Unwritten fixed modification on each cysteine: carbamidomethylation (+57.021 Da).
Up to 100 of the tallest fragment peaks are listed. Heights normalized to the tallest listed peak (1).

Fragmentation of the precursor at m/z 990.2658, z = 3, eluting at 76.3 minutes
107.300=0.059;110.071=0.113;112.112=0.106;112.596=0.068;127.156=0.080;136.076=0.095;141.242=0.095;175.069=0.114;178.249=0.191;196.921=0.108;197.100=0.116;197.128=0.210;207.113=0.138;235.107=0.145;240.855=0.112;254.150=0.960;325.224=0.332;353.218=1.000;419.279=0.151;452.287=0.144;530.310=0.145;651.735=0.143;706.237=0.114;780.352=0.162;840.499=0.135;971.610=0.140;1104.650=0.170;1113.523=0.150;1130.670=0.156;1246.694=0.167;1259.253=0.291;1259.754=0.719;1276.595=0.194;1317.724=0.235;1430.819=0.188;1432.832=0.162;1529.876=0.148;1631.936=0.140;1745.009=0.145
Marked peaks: [(1246.694, "y(10)"), (1317.724, "y(11)"), (1430.819, "y(12)"), (1529.876, "y(13)"), (1104.650, "y(19)(2+)"), (1259.253, "y(22)(2+)"), (254.150, "b(3)"), (353.218, "b(4)"), (452.287, "b(5)"), (325.224, "a(4)"), (197.128, "VP internal"), (110.071, "imm. H"), (1259.754, "y(22)(2+) iso1")]
Peptide: (+26)-GGIVVPVIHTLLLTVLAMSIERWLALK
Estimated confidence: possible, 40%

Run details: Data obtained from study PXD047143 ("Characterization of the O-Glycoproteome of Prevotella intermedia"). The biological material was derived from Prevotella intermedia ATCC 25611 = DSM 20706. The sample: strain: ATCC 25611. Digested with trypsin. Spectra were acquired on Orbitrap Fusion Lumos.